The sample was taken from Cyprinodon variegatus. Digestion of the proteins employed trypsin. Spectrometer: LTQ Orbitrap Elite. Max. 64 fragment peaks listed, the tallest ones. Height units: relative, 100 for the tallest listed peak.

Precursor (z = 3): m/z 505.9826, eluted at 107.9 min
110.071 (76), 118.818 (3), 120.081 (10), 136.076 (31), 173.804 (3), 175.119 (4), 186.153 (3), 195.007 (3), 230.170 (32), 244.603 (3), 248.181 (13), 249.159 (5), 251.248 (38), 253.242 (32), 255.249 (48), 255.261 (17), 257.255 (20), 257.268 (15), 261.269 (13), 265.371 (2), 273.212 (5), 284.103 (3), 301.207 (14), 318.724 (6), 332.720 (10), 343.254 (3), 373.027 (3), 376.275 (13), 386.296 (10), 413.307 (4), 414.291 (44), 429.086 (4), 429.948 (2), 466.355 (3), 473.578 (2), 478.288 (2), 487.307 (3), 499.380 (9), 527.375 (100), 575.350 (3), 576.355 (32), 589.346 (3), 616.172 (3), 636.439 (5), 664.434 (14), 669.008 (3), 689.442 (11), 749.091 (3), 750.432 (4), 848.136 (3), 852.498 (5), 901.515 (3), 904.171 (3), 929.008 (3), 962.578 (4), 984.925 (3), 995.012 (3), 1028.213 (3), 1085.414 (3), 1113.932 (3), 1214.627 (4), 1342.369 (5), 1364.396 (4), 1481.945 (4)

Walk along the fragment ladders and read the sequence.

Precursor m/z 505.9826 at 3+ works out to 1514.926 Da neutral mass.

Reading from the C-terminal end, the y series starts at water plus a proton (19.018):
y1 376.275: +357.257 = K(+229.16)
y3 576.355: +200.080 = a gap that could be A + E
y4 689.442: +113.087 = L/I
y5 852.498: +163.056 = Y
Step from the last y ion to MH+: 663.44 = a gap (residues unknown)

b ions in order from the N-terminus, measured from a proton (1.007):
b1 301.207: +300.200 = A with the terminal +229.16
b2 414.291: +113.084 = L/I
b3 527.375: +113.084 = L/I
b4 664.434: +137.059 = H

Reading, N- to C-terminus: [+229.1629]-ALLHYL{200.080}K[+229.1629] (unresolved stretches are given as masses). Each L may be isoleucine.

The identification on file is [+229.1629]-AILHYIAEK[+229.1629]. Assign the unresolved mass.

The gap of 200.080 is AE, calculated 200.080.
The peptide's calculated mass is 1514.923 Da.

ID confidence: confident, 99%
Peak assignments: 527.375 [b3], 110.071 [imm. H], 414.291 [b2], 576.355 [y3], 230.170 [whole tag], 136.076 [imm. Y], 664.434 [b4], 301.207 [b1], 376.275 [y1], 689.442 [y4], 332.720 [b4++], 386.296 [a2], 499.380 [a3], 636.439 [a4], 852.498 [y5], 273.212 [a1], 487.307 [y2-H2O]